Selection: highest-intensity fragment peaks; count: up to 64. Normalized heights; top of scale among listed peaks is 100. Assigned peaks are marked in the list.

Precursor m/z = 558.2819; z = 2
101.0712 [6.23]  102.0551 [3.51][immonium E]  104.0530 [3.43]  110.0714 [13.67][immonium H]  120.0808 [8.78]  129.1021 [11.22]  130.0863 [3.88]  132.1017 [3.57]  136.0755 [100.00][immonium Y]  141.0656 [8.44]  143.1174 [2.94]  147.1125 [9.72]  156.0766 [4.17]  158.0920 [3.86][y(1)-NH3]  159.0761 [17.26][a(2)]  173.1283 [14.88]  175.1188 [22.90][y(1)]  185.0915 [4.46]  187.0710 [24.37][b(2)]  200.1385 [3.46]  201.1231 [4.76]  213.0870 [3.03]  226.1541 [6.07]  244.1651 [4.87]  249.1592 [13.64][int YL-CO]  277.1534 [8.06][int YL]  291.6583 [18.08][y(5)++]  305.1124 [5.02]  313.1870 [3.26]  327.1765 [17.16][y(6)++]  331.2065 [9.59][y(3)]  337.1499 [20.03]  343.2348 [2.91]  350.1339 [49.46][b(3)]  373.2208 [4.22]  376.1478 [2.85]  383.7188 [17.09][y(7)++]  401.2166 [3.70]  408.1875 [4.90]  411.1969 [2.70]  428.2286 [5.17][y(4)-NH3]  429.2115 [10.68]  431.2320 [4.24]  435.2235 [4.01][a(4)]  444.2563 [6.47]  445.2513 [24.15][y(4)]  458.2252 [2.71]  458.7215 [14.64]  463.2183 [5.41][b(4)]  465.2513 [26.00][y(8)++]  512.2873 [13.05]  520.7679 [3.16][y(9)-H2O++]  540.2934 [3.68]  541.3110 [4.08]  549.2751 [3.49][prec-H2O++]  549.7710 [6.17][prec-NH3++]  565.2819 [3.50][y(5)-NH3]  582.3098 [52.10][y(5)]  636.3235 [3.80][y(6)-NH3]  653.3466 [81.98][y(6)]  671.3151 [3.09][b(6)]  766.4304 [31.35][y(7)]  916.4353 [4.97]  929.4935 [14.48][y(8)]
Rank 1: GEYLAHNGVR
Chance of being right: 99%
Elemental formula: C48H74N16O15; Error: -2.4 ppm; Bonds covered: 7 of 9; Neutral mass: 1114.549 Da; Termini: one end was not made by the enzyme; Order not shown by the fragments: G1-E2, G8-V9

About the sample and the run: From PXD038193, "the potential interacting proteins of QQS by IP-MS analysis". In terms of species, the sample is from Arabidopsis thaliana. Peptides were generated by digestion with trypsin. How were the spectra acquired? On LTQ, using HCD.